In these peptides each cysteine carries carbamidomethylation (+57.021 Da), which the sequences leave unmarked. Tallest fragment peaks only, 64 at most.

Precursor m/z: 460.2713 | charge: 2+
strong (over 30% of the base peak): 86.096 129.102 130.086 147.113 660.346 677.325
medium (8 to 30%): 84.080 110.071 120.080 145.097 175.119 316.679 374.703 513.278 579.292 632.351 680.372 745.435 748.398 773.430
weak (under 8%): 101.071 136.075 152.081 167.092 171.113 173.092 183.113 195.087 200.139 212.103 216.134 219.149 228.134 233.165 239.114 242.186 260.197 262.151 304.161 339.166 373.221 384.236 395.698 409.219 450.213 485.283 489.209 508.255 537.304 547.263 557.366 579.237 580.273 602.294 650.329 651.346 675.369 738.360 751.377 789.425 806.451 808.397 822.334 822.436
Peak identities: 84.080 [imm. K-NH3]; 86.096 [imm. L/I]; 120.080 [imm. F]; 129.102 [y1-H2O]; 130.086 [y1-NH3]; 147.113 [y1]; 200.139 [a2]; 228.134 [b2]; 242.186 [y2-H2O]; 260.197 [y2]; 384.236 [b3]; 485.283 [a4]; 513.278 [b4]; 547.263 [internal NREF]; 632.351 [a5]; 660.346 [b5]; 745.435 [a6]; 773.430 [b6]; 789.425 [y6-NH3]; 806.451 [y6]
ID: LNREFIK
ID confidence: 98%
Chemical formula: C42H70N12O11 | Monoisotopic mass: 918.5287 Da | Precursor mass error: -0.7 ppm | Explained intensity: 57% | Cleavages seen: 6 of 6 | Measured neutral mass: 918.528 Da | Stretches of unproven order: none
Likely co-fragmented peptide: LGTAAMTTR, 2+, precursor 461.24. Ions: 171.113 [b2]; 175.119 [y1]; 508.255 [y4]; 579.292 [y5]; 650.329 [y6]; 751.377 [y7]; 808.397 [y8]

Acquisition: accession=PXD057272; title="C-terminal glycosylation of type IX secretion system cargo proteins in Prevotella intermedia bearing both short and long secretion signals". Species sampled: Prevotella intermedia ATCC 25611 = DSM 20706. Proteolysis was carried out with trypsin. These spectra were measured on Orbitrap Fusion Lumos.